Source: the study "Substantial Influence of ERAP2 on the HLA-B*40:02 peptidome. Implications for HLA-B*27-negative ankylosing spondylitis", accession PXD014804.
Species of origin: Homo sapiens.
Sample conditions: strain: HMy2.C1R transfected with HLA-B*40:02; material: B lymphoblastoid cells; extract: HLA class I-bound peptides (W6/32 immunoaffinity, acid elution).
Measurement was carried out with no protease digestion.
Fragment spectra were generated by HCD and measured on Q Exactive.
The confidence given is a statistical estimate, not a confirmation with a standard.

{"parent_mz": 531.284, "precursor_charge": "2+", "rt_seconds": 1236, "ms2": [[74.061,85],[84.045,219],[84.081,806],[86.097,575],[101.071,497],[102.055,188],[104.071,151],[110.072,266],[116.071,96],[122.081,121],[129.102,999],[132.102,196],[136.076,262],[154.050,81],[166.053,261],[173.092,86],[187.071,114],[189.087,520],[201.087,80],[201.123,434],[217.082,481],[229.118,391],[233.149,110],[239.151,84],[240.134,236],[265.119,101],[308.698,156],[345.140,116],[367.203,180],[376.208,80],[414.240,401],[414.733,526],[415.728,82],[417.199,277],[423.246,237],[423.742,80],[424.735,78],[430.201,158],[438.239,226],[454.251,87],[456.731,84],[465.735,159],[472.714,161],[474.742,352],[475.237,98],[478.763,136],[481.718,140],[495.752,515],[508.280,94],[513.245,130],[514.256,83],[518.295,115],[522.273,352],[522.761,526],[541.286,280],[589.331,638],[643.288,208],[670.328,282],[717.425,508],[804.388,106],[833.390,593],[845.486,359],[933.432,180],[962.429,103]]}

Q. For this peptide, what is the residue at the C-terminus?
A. L/I, that is, leucine or isoleucine.

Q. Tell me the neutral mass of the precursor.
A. 1060.553 Da, found by subtracting 1.00728 from the m/z and multiplying the difference by 2.

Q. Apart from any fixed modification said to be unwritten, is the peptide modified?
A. The answer is no.

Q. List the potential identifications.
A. SEQKARETL (prob. 0.99)

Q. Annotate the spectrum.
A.
- imm T, 74.061
- imm E-H2O, 84.045
- imm K-NH3, 84.081
- imm L/I, 86.097
- imm Q, 101.071
- imm E, 102.055
- y1+, 132.102
- a2+, 189.087
- b2+, 217.082
- y2+, 233.149
- b3+, 345.140
- y7-H2O++, 414.240
- y7-NH3++, 414.733
- y7++, 423.246
- b8-H2O++, 456.731
- b8++, 465.735
- y8-H2O++, 478.763
- y4+, 518.295
- p-H2O++, 522.273
- y5+, 589.331
- y6+, 717.425
- y7+, 845.486

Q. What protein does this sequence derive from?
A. Glutamine--tRNA ligase (QARS1, P47897), residues 16 to 24.

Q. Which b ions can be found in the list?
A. b2, b3 and b8.